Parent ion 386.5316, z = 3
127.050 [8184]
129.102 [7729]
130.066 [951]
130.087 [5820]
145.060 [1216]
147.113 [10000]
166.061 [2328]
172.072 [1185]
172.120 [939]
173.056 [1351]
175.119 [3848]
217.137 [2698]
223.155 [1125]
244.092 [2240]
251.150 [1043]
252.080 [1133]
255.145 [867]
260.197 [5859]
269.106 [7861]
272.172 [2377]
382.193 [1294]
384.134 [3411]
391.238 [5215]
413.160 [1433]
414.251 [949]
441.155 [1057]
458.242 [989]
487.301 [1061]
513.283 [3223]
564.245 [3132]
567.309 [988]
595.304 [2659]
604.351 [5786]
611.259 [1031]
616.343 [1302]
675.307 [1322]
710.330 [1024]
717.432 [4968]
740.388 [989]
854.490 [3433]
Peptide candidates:
#1 GDMHIGGVMLK, 0.99
PTMs: none
Chemical formula: C49H84N14O14S2
Share of listed intensity explained: 61%
Backbone bonds with an ion: 8 of 10
Taxon: Trichoplusia ni
Neutral mass: 1156.573 Da
Annotated peaks: 129.102 y1-H2O; 130.087 y1-NH3; 145.060 a2; 147.113 y1; 173.056 b2; 223.155 internal-HI-CO; 251.150 internal-HI; 260.197 y2; 269.106 internal-MH; 382.193 internal-MHI; 384.134 internal-DMH; 391.238 y3; 413.160 a4; 441.155 b4; 604.351 y6; 611.259 b6; 717.432 y7; 854.490 y8

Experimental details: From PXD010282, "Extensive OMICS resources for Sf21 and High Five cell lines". Species in the dataset: Spodoptera frugiperda and Trichoplusia ni. The sample: strain: High Five; material: cells; extract: tryptic peptides, high pH reversed-phase prefractionated; method: MaxQuant Andromeda peak list, HCD FTMS. Protease used: trypsin. Where isotope peaks gave a fragment's charge, it was converted to its singly charged m/z.